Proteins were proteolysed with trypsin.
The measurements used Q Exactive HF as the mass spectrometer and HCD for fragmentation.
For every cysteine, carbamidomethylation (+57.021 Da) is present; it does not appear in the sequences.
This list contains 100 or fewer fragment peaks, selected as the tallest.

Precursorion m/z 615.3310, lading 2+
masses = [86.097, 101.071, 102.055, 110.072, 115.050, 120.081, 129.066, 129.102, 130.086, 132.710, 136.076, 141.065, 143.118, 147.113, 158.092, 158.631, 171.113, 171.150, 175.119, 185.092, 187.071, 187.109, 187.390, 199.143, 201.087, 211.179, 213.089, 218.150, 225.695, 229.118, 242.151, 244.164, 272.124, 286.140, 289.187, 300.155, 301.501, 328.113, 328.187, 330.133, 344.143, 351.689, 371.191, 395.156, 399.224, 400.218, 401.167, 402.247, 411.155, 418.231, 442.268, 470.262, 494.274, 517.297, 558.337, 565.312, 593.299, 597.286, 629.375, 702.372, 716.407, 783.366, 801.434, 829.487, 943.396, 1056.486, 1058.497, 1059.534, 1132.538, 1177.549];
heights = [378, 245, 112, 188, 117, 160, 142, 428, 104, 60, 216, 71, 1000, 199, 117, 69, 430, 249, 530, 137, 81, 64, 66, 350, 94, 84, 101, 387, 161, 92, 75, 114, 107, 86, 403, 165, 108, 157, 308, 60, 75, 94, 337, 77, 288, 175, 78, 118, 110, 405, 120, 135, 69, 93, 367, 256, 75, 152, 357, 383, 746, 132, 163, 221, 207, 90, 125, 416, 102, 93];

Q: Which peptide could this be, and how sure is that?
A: AVDDLSAGVAGVR
Posterior probability: 0.99
Could also be: nothing close

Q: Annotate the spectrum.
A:
ion	m/z
imm. L/I	86.097
a2	143.118
y1-17	158.092
b2	171.113
y1	175.119
b3	286.140
int(DDL)	344.143
b4	401.167
y4	402.247
y6	558.337
y7	629.375
y8	716.407
y9	829.487
y11	1059.534

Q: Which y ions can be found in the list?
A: y1, y4, y6, y7, y8, y9 and y11.

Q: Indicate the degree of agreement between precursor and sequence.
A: Referenced to the computed m/z of 615.3279, the error is +5.1 ppm.

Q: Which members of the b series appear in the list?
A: b2, b3 and b4.